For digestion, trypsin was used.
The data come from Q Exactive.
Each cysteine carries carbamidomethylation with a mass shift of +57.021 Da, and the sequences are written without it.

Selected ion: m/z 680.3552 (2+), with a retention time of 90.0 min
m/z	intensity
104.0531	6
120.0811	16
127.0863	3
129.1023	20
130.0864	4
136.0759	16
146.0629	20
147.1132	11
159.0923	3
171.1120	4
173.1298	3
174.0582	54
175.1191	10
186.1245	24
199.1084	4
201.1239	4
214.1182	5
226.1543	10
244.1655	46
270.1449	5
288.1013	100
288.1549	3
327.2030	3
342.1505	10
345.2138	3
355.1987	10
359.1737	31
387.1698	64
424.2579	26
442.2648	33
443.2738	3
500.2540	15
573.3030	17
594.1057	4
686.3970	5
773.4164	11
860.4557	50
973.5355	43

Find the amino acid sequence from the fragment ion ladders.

At charge 2+, a precursor m/z of 680.3552 gives a neutral mass of 1358.696 Da.

The y series is read from the C-terminus and starts from water plus a proton (19.018):
y1 147.1132: +128.0954 = K
y2 244.1655: +97.0523 = P
y3 345.2138: +101.0483 = T
y4 442.2648: +97.0510 = P
y5 573.3030: +131.0382 = M
y6 686.3970: +113.0940 = L/I
y7 773.4164: +87.0194 = S
y8 860.4557: +87.0393 = S
y9 973.5355: +113.0798 = L/I
Beyond the last y ion, up to the whole peptide (MH+): 386.17 = residues left unassigned

b series (read from the N-terminus; start 1.007, a proton):
b1 174.0582: +173.0509 = M with the terminal +42.01
b2 288.1013: +114.0431 = N
b3 387.1698: +99.0685 = V
b4 500.2540: +113.0842 = L/I

The peptide assignment is [+42.0106]-MNVLSSIMPTPK, for which the calculated mass is 1358.694 Da. These steps cannot tell L from I.

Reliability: very strong, 99%
Matched peaks:
mz,ion
288.1013,b(2)+
387.1698,b(3)+
174.0582,b(1)+
860.4557,y(8)+
244.1655,y(2)+
973.5355,y(9)+
442.2648,y(4)+
359.1737,a(3)+
424.2579,y(4)-H2O+
186.1245,internal NV-CO
146.0629,a(1)+
129.1023,y(1)-H2O+
573.3030,y(5)+
500.2540,b(4)+
773.4164,y(7)+
147.1132,y(1)+
226.1543,y(2)-H2O+
104.0531,imm(M)
214.1182,internal NV
270.1449,internal LSS-H2O
686.3970,y(6)+
171.1120,internal PT-CO
199.1084,internal PT
130.0864,y(1)-NH3+
201.1239,internal LS
288.1549,internal LSS
345.2138,y(3)+
327.2030,y(3)-H2O+
173.1298,internal LS-CO